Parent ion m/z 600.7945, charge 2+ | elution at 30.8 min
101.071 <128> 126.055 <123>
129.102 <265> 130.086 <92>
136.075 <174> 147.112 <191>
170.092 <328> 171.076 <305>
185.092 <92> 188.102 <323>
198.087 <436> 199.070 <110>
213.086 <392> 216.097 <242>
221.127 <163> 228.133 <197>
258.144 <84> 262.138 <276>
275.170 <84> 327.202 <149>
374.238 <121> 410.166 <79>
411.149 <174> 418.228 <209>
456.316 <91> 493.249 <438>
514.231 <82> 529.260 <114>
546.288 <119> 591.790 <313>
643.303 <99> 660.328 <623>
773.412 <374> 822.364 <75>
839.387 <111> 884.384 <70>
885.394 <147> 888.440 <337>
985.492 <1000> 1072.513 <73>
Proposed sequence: QSPDINQGVDK
Estimated probability: 0.99
Modified residues: none | Error: -3.1 ppm | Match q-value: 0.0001 | From protein: S-adenosylmethionine synthase (metK, Q9KUP3) | Organism: Vibrio cholerae | Observed mass: 1199.574 Da
Assignments: 147.112: y_1; 262.138: y_2; 418.228: y_4; 546.288: y_5; 660.328: y_6; 773.412: y_7; 888.440: y_8; 985.492: y_9; 493.249: y_9++; 1072.513: y_10; 216.097: b_2; 129.102: y_1-H2O; 130.086: y_1-NH3; 529.260: y_5-NH3; 643.303: y_6-NH3; 198.087: b_2-H2O; 199.070: b_2-NH3; 410.166: b_4-H2O; 411.149: b_4-NH3; 822.364: b_8-H2O; 101.071: a_1; 188.102: a_2; 591.790: p-H2O++; 185.092: int. SP; 213.086: int. PD; 228.133: int. IN

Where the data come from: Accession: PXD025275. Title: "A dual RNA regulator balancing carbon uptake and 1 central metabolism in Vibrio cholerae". Sampled organism(s): Vibrio cholerae O1 biovar El Tor str. N16961. Experimental condition: material: cell lysate immunoprecipitate; genotype: wild type with empty vector control; treatment: anti-FLAG pull-down; medium: LB; time: mid-log phase. The digesting enzyme was trypsin. Spectra were acquired by HCD fragmentation; the instrument was Q Exactive Plus.